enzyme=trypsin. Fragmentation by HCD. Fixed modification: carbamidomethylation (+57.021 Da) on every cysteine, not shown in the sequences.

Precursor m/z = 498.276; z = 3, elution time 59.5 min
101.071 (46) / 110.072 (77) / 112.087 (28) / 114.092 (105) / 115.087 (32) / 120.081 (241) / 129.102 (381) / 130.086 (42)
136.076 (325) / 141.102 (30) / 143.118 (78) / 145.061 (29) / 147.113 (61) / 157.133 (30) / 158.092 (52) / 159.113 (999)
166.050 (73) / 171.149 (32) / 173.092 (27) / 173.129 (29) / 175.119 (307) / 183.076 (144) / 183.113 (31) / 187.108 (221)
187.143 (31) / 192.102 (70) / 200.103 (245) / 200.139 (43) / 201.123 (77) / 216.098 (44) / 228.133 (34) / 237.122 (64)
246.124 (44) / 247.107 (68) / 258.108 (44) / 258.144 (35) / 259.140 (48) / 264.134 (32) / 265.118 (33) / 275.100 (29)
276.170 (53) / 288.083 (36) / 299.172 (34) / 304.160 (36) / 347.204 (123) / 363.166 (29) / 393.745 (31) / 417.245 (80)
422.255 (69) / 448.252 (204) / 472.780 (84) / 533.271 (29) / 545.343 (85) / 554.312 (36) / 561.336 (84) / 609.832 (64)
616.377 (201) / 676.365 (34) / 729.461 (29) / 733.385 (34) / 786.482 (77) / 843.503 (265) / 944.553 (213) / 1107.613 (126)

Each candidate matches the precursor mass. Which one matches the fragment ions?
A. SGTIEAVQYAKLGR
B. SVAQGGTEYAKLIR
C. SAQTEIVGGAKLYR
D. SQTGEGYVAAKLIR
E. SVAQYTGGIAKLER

E fits best. Matches (b and y ions) = 2 for A, 5 for B, 1 for C, 2 for D and 16 for E.

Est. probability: 0.99
Peak assignments: 101.071 imm(Q); 112.087 imm(R-NH3); 136.076 imm(Y); 158.092 y1-NH3; 159.113 a2; 175.119 y1; 187.108 b2; 200.103 int(AQ); 200.139 int(AK); 216.098 int(TGG); 228.133 int(GGI); 237.122 int(YT-CO); 247.107 int(YT-H2O); 258.144 b3; 265.118 int(YT); 299.172 int(VAQ); 304.160 y2; 363.166 int(AQY); 393.745 y7++; 417.245 y3; 422.255 y8++; 472.780 y9++; 545.343 y4; 554.312 y10++; 609.832 y11-NH3++; 616.377 y5; 729.461 y6; 786.482 y7; 843.503 y8; 944.553 y9; 1107.613 y10